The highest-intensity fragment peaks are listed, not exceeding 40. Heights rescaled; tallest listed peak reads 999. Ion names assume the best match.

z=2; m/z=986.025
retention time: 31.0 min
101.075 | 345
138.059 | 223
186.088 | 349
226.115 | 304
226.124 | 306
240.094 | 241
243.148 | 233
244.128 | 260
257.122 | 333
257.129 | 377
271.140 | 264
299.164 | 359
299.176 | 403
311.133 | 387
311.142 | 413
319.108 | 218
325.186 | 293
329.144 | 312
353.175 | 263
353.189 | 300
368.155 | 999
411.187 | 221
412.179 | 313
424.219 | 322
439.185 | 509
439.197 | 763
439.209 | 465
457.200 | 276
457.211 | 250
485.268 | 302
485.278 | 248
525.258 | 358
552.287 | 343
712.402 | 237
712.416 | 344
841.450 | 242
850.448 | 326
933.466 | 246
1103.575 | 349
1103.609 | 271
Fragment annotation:
933.466: y8
1103.575: y10
552.287: y10++
329.144: b3
457.200: b5
311.133: b3-H2O
368.155: b4-H2O
439.197: b5-H2O
850.448: b9-H2O
257.122: AQG internal
Candidates:
1. EAQGALANIAVDKANLEIM, probability 60%

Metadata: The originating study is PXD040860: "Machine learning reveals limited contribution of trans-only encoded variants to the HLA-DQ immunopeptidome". Organism(s): Homo sapiens. These are peptides measured without any protease digest. These spectra were measured on TripleTOF 5600.